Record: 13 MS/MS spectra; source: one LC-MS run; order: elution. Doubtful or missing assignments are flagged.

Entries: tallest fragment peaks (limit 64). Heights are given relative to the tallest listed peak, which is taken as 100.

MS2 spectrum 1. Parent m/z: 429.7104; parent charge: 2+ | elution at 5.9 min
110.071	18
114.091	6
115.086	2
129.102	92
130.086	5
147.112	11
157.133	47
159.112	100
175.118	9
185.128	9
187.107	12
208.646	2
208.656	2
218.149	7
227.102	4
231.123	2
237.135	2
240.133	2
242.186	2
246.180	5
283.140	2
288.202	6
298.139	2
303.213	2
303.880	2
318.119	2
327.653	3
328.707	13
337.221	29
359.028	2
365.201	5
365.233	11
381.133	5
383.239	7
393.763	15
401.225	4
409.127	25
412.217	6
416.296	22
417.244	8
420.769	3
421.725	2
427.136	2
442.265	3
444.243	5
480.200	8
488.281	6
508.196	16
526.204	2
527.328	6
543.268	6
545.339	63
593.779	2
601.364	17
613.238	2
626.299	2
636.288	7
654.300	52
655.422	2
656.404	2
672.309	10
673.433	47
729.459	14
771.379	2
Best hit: SVT(fo)C(cam)HVK - 90%
Peak labels: 110.071: H immonium | 129.102: y1-H2O | 130.086: y1-NH3 | 147.112: y1 | 159.112: a2 | 187.107: b2 | 246.180: y2 | 298.139: b3-H2O | 327.653: y5-H2O²⁺ | 383.239: y3 | 409.127: int. T(fo)C(cam)H-H2O | 427.136: int. T(fo)C(cam)H | 526.204: int. VT(fo)C(cam)H | 543.268: y4 | 613.238: b5 | 654.300: y5-H2O | 672.309: y5 | 771.379: y6

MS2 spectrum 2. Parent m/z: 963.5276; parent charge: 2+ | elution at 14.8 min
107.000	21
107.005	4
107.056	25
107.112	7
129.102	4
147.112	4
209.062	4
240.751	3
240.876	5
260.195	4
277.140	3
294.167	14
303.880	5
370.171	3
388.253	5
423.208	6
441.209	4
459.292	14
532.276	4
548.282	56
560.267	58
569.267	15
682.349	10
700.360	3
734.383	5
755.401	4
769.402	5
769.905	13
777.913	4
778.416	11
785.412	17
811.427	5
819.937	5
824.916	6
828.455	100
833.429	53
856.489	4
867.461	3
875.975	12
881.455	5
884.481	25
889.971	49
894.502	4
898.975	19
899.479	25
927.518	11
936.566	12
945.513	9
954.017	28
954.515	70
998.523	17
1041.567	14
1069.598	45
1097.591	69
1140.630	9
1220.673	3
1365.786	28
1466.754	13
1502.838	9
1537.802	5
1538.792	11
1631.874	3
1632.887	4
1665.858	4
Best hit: HREHPKVNVPGSQAQLK at M+1 - 99%
Peak labels: 129.102: y1-H2O | 147.112: y1 | 260.195: y2 | 277.140: b2-NH3 | 294.167: b2 | 370.171: int. PGSQ | 388.253: y3 | 423.208: b3 | 441.209: int. PGSQA | 459.292: y4 | 532.276: a4 | 560.267: b4 | 569.267: int. PGSQAQ | 769.402: b14²⁺ | 769.905: b14²⁺ iso1 | 785.412: b6 | 811.427: y8-NH3 | 824.916: b15-NH3²⁺ | 828.455: y8 | 833.429: b15²⁺ | 856.489: a7 | 867.461: b7-NH3 | 881.455: b16-NH3²⁺ | 884.481: b7 | 889.971: b16²⁺ | 894.502: y16²⁺ | 927.518: y9 | 954.017: prec-H2O²⁺ | 954.515: prec-NH3²⁺ | 998.523: b8 | 1041.567: y10 | 1069.598: a9 | 1097.591: b9 | 1140.630: y11 | 1365.786: y13 | 1466.754: b13 | 1502.838: y14 | 1537.802: b14 | 1538.792: b14 iso1 | 1631.874: y15 | 1632.887: y15 iso1 | 1665.858: b15

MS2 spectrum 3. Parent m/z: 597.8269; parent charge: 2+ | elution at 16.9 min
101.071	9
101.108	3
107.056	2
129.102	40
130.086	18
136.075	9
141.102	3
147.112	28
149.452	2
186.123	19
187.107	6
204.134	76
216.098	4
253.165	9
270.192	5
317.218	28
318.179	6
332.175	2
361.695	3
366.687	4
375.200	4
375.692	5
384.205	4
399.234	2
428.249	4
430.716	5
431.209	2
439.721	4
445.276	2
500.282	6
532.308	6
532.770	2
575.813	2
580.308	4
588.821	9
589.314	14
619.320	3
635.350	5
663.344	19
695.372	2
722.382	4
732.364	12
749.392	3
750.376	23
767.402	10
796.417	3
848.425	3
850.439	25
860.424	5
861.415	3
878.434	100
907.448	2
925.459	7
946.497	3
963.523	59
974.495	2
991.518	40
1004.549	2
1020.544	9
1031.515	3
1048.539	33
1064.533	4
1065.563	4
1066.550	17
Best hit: LRETYSQLGK - 99%
Peak labels: 101.071: Q immonium | 101.108: K immonium | 129.102: y1-H2O | 130.086: y1-NH3 | 136.075: Y immonium | 147.112: y1 | 186.123: y2-H2O | 187.107: y2-NH3 | 204.134: y2 | 216.098: int. SQ | 253.165: b2-NH3 | 270.192: b2 | 317.218: y3 | 332.175: b5²⁺ | 366.687: b6-H2O²⁺ | 375.692: b6²⁺ | 399.234: b3 | 428.249: y4-NH3 | 430.716: b7-H2O²⁺ | 431.209: b7-NH3²⁺ | 439.721: b7²⁺ | 445.276: y4 | 500.282: b4 | 532.308: y5 | 532.770: y9-NH3²⁺ | 588.821: prec-H2O²⁺ | 589.314: prec-NH3²⁺ | 635.350: a5 | 663.344: b5 | 695.372: y6 | 722.382: a6 | 732.364: b6-H2O | 750.376: b6 | 796.417: y7 | 850.439: a7 | 860.424: b7-H2O | 861.415: b7-NH3 | 878.434: b7 | 907.448: y8-H2O | 925.459: y8 | 963.523: a8 | 974.495: b8-NH3 | 991.518: b8 | 1020.544: a9 | 1031.515: b9-NH3 | 1048.539: b9 | 1064.533: y9-NH3

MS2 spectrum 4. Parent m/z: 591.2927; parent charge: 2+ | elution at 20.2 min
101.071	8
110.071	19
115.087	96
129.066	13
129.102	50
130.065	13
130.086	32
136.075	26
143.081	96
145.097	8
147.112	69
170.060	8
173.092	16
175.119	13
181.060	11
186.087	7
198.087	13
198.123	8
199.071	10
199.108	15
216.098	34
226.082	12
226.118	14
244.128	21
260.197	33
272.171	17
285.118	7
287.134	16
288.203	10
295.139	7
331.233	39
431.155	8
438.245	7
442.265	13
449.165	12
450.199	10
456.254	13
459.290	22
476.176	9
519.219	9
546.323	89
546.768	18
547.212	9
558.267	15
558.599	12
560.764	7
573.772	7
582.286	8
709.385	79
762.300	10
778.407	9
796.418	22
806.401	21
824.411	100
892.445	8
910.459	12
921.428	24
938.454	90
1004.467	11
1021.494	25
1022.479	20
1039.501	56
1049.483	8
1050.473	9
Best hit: AATNS(fo)YSQALK - 85%
Peak labels: 101.071: Q immonium | 115.087: a2 | 129.102: y1-H2O | 130.086: y1-NH3 | 136.075: Y immonium | 143.081: b2 | 145.097: int. AT-CO | 147.112: y1 | 173.092: int. AT | 198.087: int. TN-H2O | 216.098: int. TN | 226.118: b3-H2O | 244.128: b3 | 260.197: y2 | 287.134: int. ATN | 331.233: y3 | 442.265: y4-NH3 | 450.199: int. YSQA | 459.290: y4 | 546.323: y5 | 546.768: y10-H2O²⁺ | 582.286: prec-H2O²⁺ | 709.385: y6 | 806.401: y7-H2O | 824.411: y7 | 921.428: y8-NH3 | 938.454: y8 | 1021.494: y9-H2O | 1022.479: y9-NH3 | 1039.501: y9

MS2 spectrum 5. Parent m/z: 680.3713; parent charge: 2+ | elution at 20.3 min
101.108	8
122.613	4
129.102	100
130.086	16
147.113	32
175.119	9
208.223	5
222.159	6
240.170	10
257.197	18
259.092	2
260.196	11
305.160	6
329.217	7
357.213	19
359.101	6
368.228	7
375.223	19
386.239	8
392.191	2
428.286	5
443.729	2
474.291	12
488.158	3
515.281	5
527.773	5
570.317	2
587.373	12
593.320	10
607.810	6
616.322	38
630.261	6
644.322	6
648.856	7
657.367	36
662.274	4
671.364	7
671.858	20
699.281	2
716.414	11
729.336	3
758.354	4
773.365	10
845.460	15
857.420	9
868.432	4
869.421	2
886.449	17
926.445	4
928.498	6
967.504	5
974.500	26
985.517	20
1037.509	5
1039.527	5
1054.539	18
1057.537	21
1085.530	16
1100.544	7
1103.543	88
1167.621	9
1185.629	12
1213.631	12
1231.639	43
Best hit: KKEEEELVS(fo)LK - 90%
Peak labels: 101.108: a1 | 129.102: y1-H2O | 130.086: y1-NH3 | 147.113: y1 | 240.170: b2-NH3 | 257.197: b2 | 259.092: int. EE | 260.196: y2 | 357.213: y3-H2O | 368.228: b3-H2O | 375.223: y3 | 386.239: b3 | 443.729: b7²⁺ | 474.291: y4 | 515.281: b4 | 587.373: y5 | 607.810: y10-NH3²⁺ | 616.322: y10²⁺ | 644.322: b5 | 671.364: prec-H2O²⁺ | 671.858: prec-NH3²⁺ | 716.414: y6 | 773.365: b6 | 845.460: y7 | 868.432: b7-H2O | 869.421: b7-NH3 | 886.449: b7 | 967.504: b8-H2O | 974.500: y8 | 985.517: b8 | 1085.530: y9-H2O | 1100.544: b9 | 1103.543: y9 | 1185.629: a10 | 1213.631: b10 | 1231.639: y10

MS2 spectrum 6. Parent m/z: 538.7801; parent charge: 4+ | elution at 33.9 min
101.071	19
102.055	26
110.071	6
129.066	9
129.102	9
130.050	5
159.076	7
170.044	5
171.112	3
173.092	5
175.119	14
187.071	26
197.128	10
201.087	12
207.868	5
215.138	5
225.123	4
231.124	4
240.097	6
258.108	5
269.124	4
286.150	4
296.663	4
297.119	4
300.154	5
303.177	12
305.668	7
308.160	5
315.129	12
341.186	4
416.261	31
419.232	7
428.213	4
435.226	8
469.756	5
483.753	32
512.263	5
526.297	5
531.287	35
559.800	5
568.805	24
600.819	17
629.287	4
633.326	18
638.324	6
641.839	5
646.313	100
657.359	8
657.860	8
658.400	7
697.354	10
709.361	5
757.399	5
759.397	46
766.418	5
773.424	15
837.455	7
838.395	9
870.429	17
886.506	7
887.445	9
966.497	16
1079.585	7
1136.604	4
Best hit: KKHADSVAELGEQIDS(fo)LQR - 90%
Peak labels: 101.071: Q immonium | 102.055: E immonium | 110.071: H immonium | 129.102: b2²⁺ | 159.076: int. AD-CO | 171.112: int. VA | 173.092: int. AE-CO | 175.119: y1 | 187.071: int. AD | 201.087: int. AE | 240.097: int. EQ-H2O | 258.108: int. EQ | 286.150: y2-NH3 | 297.119: int. GEQ-H2O | 300.154: int. VAE | 303.177: y2 | 315.129: int. GEQ | 416.261: y3 | 419.232: b8²⁺ | 428.213: int. LGEQ | 435.226: y7-H2O²⁺ | 483.753: b9²⁺ | 531.287: y4 | 559.800: b11-H2O²⁺ | 568.805: b11²⁺ | 629.287: y5-NH3 | 633.326: b12²⁺ | 646.313: y5 | 697.354: b13²⁺ | 759.397: y6 | 766.418: b7 | 837.455: b8 | 870.429: y7-NH3 | 966.497: b9 | 1079.585: b10 | 1136.604: b11

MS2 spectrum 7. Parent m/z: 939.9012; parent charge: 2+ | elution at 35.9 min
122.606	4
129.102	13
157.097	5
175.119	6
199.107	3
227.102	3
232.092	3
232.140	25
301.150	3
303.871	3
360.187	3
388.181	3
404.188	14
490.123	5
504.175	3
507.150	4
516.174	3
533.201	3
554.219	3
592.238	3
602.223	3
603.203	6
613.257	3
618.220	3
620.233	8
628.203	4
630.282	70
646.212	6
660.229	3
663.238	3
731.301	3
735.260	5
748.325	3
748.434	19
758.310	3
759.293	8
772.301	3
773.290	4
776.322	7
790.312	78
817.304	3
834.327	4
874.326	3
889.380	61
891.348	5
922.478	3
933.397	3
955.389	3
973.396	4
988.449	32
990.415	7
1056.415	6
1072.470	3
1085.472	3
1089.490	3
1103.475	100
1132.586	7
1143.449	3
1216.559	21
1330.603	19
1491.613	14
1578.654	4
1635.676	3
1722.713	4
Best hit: GVSGSC(cam)N(deam)IDVVC(cam)PEGDGR - 98%
Peak labels: 129.102: a2 | 157.097: b2 | 175.119: y1 | 199.107: int. PE-CO | 227.102: int. PE | 232.092: int. SGS | 232.140: y2 | 301.150: b4 | 360.187: a5 | 388.181: b5 | 404.188: y4 | 504.175: int. C(cam)N(deam)ID | 613.257: y6-NH3 | 630.282: y6 | 646.212: b7-NH3 | 663.238: b7 | 748.325: a8 | 758.310: b8-H2O | 759.293: b8-NH3 | 772.301: y7-H2O | 773.290: y7-NH3 | 776.322: b8 | 790.312: y7 | 874.326: b9-NH3 | 889.380: y8 | 891.348: b9 | 973.396: b10-NH3 | 988.449: y9 | 990.415: b10 | 1085.472: y10-H2O | 1089.490: b11 | 1103.475: y10 | 1216.559: y11 | 1491.613: y13 | 1578.654: y14 | 1635.676: y15 | 1722.713: y16

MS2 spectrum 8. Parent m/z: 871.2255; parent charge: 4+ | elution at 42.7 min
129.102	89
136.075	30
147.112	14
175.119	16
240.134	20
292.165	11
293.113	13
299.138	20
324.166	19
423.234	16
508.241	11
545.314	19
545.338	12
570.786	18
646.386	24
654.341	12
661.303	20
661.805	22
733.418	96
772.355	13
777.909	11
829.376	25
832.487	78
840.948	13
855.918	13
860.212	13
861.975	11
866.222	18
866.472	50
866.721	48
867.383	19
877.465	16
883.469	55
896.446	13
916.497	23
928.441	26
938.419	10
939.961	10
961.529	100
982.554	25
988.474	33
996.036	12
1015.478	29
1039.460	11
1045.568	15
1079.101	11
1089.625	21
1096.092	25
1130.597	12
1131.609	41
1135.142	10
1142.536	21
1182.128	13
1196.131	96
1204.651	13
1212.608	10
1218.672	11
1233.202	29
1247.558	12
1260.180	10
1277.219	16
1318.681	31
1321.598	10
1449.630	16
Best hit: RSPGTSGEGVSPVITVRPVNVTAEKEVSTGTVLR at M+2 - 99%
Peak labels: 175.119: y1 | 324.166: b3-NH3 | 508.241: b11²⁺ | 545.314: y10²⁺ | 545.338: y5 | 646.386: y6 | 733.418: y7 | 772.355: b8 | 829.376: b9 | 832.487: y8 | 840.948: b17²⁺ | 866.222: prec-H2O⁴⁺ | 866.472: prec-NH3⁴⁺ | 866.721: prec-NH3⁴⁺ iso1 | 883.469: b26³⁺ | 916.497: b27³⁺ | 928.441: b10 | 961.529: y9 | 996.036: b20²⁺ | 1015.478: b11 | 1045.568: b21²⁺ | 1089.625: y10 | 1096.092: b22²⁺ | 1131.609: b23²⁺ | 1135.142: y21²⁺ | 1196.131: b24²⁺ | 1218.672: y11 | 1233.202: y23²⁺ | 1260.180: b25²⁺

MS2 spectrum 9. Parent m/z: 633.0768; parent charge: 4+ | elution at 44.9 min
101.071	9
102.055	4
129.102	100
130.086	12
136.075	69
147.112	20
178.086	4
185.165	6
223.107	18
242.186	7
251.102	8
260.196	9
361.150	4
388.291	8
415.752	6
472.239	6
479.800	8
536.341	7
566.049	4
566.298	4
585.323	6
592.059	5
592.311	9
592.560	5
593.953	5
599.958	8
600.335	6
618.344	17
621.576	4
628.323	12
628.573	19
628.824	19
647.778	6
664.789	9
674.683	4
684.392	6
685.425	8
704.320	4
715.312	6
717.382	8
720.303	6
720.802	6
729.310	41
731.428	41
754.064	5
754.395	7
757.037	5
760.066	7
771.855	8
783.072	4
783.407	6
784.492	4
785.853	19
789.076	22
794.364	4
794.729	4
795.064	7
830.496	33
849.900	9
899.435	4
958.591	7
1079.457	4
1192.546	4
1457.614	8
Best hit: WENLSNHVTDMDKKLLESQIK at M+1 - 60%
Peak labels: 101.071: Q immonium | 102.055: E immonium | 129.102: y1-H2O | 130.086: y1-NH3 | 147.112: y1 | 242.186: y2-H2O | 260.196: y2 | 415.752: y7²⁺ | 479.800: y8²⁺ | 628.323: prec-H2O⁴⁺ | 628.573: prec-NH3⁴⁺ | 628.824: prec-NH3⁴⁺ iso1 | 757.037: b19³⁺ | 785.853: b13²⁺ | 794.729: b20³⁺ | 795.064: b20³⁺ iso1 | 830.496: y7 | 849.900: b14²⁺ | 958.591: y8

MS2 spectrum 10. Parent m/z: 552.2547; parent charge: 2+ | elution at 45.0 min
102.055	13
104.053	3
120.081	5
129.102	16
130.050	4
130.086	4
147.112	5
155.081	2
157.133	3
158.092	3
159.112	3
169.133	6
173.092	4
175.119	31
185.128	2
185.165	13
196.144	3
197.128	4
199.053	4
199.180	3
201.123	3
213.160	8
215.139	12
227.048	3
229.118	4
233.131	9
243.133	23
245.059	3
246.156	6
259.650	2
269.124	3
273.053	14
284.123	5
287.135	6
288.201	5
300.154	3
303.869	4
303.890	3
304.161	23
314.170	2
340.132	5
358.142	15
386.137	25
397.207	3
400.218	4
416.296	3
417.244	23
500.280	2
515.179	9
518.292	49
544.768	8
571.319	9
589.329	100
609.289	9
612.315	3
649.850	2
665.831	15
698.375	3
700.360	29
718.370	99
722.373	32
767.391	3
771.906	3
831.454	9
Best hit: C(pyrocam)EIEATLER - 75%
Peak labels: 102.055: E immonium | 155.081: int. AT-H2O | 158.092: y1-NH3 | 173.092: int. AT | 175.119: y1 | 197.128: int. TL-H2O | 215.139: int. TL | 243.133: int. EI | 245.059: a2 | 259.650: y4²⁺ | 273.053: b2 | 287.135: y2-NH3 | 304.161: y2 | 314.170: int. IEA | 358.142: a3 | 386.137: b3 | 400.218: y3-NH3 | 417.244: y3 | 500.280: y4-H2O | 515.179: b4 | 518.292: y4 | 571.319: y5-H2O | 589.329: y5 | 700.360: y6-H2O | 718.370: y6 | 831.454: y7

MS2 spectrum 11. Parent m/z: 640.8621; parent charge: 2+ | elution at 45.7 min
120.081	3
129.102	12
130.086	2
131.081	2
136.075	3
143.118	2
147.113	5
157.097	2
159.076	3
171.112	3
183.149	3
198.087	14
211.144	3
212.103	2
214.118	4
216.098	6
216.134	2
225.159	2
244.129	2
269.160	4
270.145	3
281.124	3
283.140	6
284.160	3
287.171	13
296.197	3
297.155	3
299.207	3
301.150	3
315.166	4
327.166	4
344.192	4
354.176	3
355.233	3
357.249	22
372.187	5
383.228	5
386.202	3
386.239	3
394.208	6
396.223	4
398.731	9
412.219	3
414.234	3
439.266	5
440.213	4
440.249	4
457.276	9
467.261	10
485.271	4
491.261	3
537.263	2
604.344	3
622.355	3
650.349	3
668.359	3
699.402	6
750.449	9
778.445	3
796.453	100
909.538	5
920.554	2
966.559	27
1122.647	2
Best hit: ASGVGLPGGS(fo)LPIK - 85%
Peak labels: 129.102: y1-H2O | 130.086: y1-NH3 | 131.081: a2 | 143.118: int. GL-CO | 147.113: y1 | 157.097: int. GV | 159.076: b2 | 171.112: int. GL | 183.149: int. LP-CO | 198.087: b3-H2O | 211.144: int. LP | 212.103: int. PGG | 214.118: int. GVG | 216.098: b3 | 244.129: int. SGV | 287.171: a4 | 297.155: b4-H2O | 301.150: int. SGVG | 315.166: b4 | 344.192: a5 | 354.176: b5-H2O | 357.249: y3 | 372.187: b5 | 398.731: y8²⁺ | 440.213: int. PGGS(fo)L | 457.276: a6 | 467.261: b6-H2O | 485.271: b6 | 537.263: int. PGGS(fo)LP | 699.402: y7 | 778.445: y8-H2O | 796.453: y8 | 909.538: y9 | 966.559: y10 | 1122.647: y12

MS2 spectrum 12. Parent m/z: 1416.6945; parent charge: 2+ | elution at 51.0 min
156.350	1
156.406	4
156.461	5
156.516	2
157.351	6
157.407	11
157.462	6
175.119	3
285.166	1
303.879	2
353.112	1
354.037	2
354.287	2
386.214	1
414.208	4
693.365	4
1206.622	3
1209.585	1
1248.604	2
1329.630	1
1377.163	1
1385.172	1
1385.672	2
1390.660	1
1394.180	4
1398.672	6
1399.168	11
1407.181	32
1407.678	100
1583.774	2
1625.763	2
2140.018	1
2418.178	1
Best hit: QREPGLGFSFEFTEQQKEFQATAR at M+1 - 85%
Peak labels: 175.119: y1 | 285.166: b2 | 386.214: a3 | 414.208: b3 | 693.365: y6 | 1206.622: y10 | 1209.585: y21²⁺ | 1248.604: b11 | 1407.181: prec-H2O²⁺ | 1407.678: prec-NH3²⁺ | 1583.774: y13 | 1625.763: b14 | 2418.178: y21

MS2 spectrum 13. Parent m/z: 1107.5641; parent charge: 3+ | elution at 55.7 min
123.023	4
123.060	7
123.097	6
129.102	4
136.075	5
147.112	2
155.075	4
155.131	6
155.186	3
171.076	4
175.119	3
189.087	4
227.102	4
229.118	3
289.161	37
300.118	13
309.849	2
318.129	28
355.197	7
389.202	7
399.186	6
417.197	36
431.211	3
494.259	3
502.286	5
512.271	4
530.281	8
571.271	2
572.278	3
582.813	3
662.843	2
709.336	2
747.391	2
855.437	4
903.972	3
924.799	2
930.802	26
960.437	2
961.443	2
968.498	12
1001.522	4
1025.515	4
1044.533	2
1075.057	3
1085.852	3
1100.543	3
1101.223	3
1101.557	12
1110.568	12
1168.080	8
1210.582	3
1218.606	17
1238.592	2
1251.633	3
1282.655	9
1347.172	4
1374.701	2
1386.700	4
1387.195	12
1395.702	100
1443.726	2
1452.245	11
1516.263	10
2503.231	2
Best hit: STEVLPEKTDAVNEALESLESVLRHPADNR at M+1 - 99%
Peak labels: 171.076: b2-H2O | 175.119: y1 | 189.087: b2 | 227.102: int. PE | 229.118: int. EV | 289.161: y2 | 300.118: b3-H2O | 318.129: b3 | 355.197: int. PEK | 389.202: a4 | 399.186: b4-H2O | 417.197: b4 | 502.286: a5 | 512.271: b5-H2O | 530.281: b5 | 571.271: int. PEKTD | 572.278: y5 | 582.813: y10²⁺ | 709.336: y6 | 747.391: y13²⁺ | 903.972: y16²⁺ | 968.498: y17²⁺ | 1001.522: y27³⁺ | 1025.515: y18²⁺ | 1044.533: y28³⁺ | 1075.057: y19²⁺ | 1100.543: b10 | 1101.223: prec-H2O³⁺ | 1101.557: prec-NH3³⁺ | 1110.568: y20²⁺ | 1168.080: y21²⁺ | 1218.606: y22²⁺ | 1282.655: y23²⁺ | 1347.172: y24²⁺ | 1374.701: b25²⁺ | 1386.700: y25-H2O²⁺ | 1387.195: y25-NH3²⁺ | 1395.702: y25²⁺ | 1443.726: y26-NH3²⁺ | 1452.245: y26²⁺ | 1516.263: b28²⁺

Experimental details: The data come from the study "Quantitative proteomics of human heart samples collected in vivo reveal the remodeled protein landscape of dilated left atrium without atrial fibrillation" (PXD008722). In terms of species, the sample is from Homo sapiens. Tissue homogenized, TCA precipitated, reduced/alkylated, Lys-C/trypsin in-solution digest, C18 SepPak desalting, high-pH reversed-phase prefractionation into 12 fractions; nano-LC C18 1 h gradient, Q Exactive HF, positive ESI, data-dependent Top12 HCD. Recorded for this sample: material: right atrium biopsy; clinical group: mitral valve regurgitation; fraction: 12. Protease: trypsin. The method of fragmentation was HCD.